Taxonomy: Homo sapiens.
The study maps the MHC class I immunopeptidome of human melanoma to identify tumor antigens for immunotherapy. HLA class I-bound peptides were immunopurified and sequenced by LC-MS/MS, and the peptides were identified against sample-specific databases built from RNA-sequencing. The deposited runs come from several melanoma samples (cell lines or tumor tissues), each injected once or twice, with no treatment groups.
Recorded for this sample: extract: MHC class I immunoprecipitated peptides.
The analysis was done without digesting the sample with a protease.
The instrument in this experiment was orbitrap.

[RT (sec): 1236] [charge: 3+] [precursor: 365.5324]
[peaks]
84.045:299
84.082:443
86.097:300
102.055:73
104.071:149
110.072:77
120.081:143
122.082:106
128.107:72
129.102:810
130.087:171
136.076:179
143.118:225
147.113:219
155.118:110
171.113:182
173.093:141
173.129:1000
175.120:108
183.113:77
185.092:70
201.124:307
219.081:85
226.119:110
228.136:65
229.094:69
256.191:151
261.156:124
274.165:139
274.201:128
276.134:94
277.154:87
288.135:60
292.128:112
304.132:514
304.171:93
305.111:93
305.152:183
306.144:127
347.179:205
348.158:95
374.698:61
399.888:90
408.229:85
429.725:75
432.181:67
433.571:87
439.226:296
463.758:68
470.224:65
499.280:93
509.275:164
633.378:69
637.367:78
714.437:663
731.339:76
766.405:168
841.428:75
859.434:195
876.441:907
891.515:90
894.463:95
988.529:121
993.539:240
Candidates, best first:
1. TVQEKTFNK: 0.99
Modified residues: none | Theoretical neutral mass: 1093.5768 Da | Mass error: -1.3 ppm | Share of listed intensity explained: 41% | Bonds covered: 8 of 8 | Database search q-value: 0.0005 | Taxon: Homo sapiens | Residues the ladder does not order: none
Ion assignments: 84.045 [imm E-H2O], 84.082 [imm K-NH3], 102.055 [imm E], 120.081 [imm F], 129.102 [y1-H2O], 130.087 [y1-NH3], 147.113 [y1], 173.129 [a2], 183.113 [b2-H2O], 201.124 [b2], 261.156 [y2], 374.698 [y6-H2O^2], 408.229 [y3], 439.226 [y7-NH3^2], 509.275 [y4], 637.367 [y5], 766.405 [y6], 894.463 [y7], 993.539 [y8]